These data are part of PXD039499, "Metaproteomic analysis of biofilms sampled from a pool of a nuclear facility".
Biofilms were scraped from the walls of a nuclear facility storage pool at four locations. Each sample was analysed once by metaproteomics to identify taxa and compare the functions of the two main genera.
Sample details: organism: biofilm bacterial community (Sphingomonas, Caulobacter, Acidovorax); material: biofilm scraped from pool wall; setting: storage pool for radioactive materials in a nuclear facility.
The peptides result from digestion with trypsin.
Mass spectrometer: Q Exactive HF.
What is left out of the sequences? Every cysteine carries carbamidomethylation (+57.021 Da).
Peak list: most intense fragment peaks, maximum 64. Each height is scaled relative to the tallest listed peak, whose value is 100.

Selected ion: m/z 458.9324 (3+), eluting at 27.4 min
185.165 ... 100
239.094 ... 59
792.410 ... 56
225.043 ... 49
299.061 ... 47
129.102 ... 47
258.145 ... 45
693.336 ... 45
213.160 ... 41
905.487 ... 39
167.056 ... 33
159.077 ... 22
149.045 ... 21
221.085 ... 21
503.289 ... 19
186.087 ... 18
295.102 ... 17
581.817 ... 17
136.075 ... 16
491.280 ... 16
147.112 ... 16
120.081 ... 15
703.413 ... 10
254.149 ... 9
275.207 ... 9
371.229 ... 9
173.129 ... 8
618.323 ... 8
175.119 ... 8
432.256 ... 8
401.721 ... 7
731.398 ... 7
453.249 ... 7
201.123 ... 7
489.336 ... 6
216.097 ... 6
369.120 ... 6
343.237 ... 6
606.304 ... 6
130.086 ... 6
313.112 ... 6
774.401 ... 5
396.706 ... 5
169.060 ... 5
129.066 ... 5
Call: VLTGVIVSDKTDK (near certain, 99%)
Formula: C60H107N15O21 | Theoretical neutral mass: 1373.7766 Da | Explained intensity: 50% | Measured neutral mass: 1373.775 Da
Fragment ions: [(185.165, "a2"), (792.410, "y7"), (129.102, "y1-H2O"), (258.145, "int. TGV"), (693.336, "y6"), (213.160, "b2"), (905.487, "y8"), (581.817, "y11++"), (491.280, "y4"), (147.112, "y1"), (371.229, "b4"), (453.249, "y8++"), (606.304, "y5"), (130.086, "y1-NH3"), (774.401, "y7-H2O"), (396.706, "y7++")]